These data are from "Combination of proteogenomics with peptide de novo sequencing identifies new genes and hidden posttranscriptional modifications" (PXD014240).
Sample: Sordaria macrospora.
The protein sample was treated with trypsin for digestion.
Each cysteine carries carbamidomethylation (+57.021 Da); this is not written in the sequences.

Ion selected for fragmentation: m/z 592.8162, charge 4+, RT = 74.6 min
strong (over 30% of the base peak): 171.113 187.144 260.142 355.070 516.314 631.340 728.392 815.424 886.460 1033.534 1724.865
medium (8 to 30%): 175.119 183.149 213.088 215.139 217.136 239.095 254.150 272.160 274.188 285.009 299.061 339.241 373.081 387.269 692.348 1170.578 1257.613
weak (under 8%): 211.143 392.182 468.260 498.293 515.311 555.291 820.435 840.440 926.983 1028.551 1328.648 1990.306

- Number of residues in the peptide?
  It contains 21 residues.

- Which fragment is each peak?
  171.113: b2, 175.119: y1, 183.149: int PL-28, 187.144: int LT-28, 211.143: int PL, 213.088: int PD, 215.139: int LT, 254.150: b3-18, 260.142: int MK, 272.160: b3, 274.188: y2, 339.241: int KPL, 387.269: y3, 468.260: int PLWA, 516.314: y4, 555.291: int PLWAS, 631.340: y5, 692.348: int PLWASH, 728.392: y6, 815.424: y7, 886.460: y8, 926.983: b17^2+, 1033.534: y9, 1170.578: y10, 1257.613: y11, 1328.648: y12, 1724.865: y15

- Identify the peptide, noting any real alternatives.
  {"GLTLMKPLWASHFASPDELVR": "99%"}